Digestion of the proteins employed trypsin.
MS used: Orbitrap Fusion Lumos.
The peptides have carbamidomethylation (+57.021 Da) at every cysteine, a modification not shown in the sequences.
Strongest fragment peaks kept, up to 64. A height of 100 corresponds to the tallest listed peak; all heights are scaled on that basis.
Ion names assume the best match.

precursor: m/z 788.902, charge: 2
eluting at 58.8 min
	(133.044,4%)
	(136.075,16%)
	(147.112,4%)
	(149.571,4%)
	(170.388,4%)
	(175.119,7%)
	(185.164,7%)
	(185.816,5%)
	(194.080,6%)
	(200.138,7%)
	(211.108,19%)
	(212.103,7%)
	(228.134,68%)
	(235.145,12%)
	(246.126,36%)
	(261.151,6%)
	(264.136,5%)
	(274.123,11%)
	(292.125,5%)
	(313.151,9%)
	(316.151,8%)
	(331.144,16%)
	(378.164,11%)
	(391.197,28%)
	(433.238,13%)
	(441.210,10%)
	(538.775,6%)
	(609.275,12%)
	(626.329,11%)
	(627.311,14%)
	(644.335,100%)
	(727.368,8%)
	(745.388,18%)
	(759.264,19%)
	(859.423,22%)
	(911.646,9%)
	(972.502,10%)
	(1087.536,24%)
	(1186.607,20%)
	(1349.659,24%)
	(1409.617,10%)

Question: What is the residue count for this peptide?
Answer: Length: 14 residues.

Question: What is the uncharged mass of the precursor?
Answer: Multiplying (m/z − 1.00728) by 2 gives a neutral mass of 1575.789 Da.

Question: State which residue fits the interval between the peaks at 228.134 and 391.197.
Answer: With a residue mass of 163.063, tyrosine (Y) matches the gap of 163.063.

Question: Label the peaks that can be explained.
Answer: y1 +K (147.112), y4 +TQG (433.238), y6 +PN (644.335), y7 +T (745.388), y8 +N (859.423), y9 +I (972.502), y10 +D (1087.536), y11 +V (1186.607), y12 +Y (1349.659), b2 +VQ (228.134), b3 +Y (391.197), y6-18 (626.329), y6-17 (627.311), y7-18 (727.368), b2-17 (211.108), a2 (200.138), int(PN) (212.103), int(NTP) (313.151), int(YVD) (378.164), int(PNTQ) (441.210), immonium Y (136.075)

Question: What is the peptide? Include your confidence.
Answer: {"VQYVDINTPNTQGK": 0.99}

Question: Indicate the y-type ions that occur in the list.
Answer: y1, y4, y6, y7, y8, y9, y10, y11 and y12.

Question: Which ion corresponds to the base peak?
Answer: The m/z 644.335 peak is y6, meaning the last 6 residues (PNTQGK), charge 1+.